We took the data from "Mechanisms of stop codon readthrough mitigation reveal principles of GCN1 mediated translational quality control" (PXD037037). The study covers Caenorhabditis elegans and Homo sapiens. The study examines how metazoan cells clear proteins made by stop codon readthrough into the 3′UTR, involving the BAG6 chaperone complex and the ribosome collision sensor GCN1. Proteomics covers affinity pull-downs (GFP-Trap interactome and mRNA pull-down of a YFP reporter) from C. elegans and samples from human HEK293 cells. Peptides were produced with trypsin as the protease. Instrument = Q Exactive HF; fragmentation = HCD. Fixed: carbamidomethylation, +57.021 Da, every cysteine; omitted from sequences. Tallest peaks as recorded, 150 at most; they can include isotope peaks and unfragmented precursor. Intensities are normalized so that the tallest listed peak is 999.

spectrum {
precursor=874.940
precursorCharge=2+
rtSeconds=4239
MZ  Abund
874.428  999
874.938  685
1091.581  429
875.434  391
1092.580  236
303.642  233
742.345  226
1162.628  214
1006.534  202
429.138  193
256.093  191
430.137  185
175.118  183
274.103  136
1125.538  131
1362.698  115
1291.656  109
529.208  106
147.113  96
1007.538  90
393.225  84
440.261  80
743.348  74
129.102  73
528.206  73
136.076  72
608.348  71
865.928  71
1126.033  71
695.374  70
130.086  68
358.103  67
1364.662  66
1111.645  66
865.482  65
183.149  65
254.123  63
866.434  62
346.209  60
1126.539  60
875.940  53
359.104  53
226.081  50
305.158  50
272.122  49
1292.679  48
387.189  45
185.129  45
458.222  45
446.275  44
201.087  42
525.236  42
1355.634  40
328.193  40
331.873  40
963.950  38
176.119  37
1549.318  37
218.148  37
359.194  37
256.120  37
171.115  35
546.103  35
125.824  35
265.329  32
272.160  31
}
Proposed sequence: DSALAEAPEGLSPAPPAR
How sure: 0.99
Bond coverage: 10 of 17
From protein: Ubiquitin carboxyl-terminal hydrolase 42 (USP42, Q9H9J4)
Residues whose order the peaks leave open: D1-A3, P8-E9, G10-L11, P13-A14, P15-A17
Explained peaks:
ion	m/z
y1	175.118
y1 M+1	176.119
b3-H2O	256.093
AEA internal	272.122
SAL internal	272.160
b3	274.103
a4	359.194
b4	387.189
y4	440.261
b5	458.222
y6	608.348
y7	695.374
y9	865.482
prec-H2O 2+	865.928
prec-H2O 2+ M+1	866.434
prec 2+	874.938
prec 2+ M+1	875.434
prec 2+ M+2	875.940
y11	1091.581
y11 M+1	1092.580
y12	1162.628
y13	1291.656
y14	1362.698